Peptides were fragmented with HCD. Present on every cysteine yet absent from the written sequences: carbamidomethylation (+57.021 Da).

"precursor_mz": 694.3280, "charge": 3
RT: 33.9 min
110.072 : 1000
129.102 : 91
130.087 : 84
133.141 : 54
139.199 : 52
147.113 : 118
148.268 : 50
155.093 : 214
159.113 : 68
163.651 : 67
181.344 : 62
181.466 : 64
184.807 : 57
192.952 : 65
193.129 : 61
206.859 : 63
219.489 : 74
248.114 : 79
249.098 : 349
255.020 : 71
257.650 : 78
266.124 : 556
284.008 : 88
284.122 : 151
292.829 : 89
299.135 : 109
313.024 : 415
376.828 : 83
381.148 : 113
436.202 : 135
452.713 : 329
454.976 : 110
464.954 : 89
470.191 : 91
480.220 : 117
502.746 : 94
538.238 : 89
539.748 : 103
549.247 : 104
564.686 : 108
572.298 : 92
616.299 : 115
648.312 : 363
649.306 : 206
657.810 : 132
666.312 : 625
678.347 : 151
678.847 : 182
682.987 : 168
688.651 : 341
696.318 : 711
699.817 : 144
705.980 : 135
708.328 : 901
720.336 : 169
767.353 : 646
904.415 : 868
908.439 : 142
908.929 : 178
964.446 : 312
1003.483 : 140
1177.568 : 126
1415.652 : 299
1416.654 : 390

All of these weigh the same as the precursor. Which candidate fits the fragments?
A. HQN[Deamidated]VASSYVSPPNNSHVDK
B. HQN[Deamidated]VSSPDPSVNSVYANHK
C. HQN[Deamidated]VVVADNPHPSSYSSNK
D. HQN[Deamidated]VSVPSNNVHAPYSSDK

Choice D (HQN[Deamidated]VSVPSNNVHAPYSSDK). How many b and y ions does each candidate match? 5 for A, 5 for B, 6 for C and 18 for D.

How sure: 99%
Ion assignments: {"110.072": "immonium H", "129.102": "y1-H2O", "130.087": "y1-NH3", "147.113": "y1", "248.114": "b2-H2O", "249.098": "b2-NH3", "266.124": "b2", "299.135": "internal PSN", "381.148": "b3", "436.202": "y4", "452.713": "y8++", "480.220": "b4", "539.748": "b10++", "549.247": "b5-H2O", "648.312": "b6-H2O", "649.306": "internal PSNNVH", "657.810": "b12++", "666.312": "b6", "688.651": "precursor-NH3+++", "696.318": "y6", "699.817": "y13-NH3++", "708.328": "y13++", "767.353": "y7", "904.415": "y8", "908.439": "y17++", "964.446": "b9", "1003.483": "y9", "1177.568": "b11", "1415.652": "y13", "1416.654": "y13 isotope"}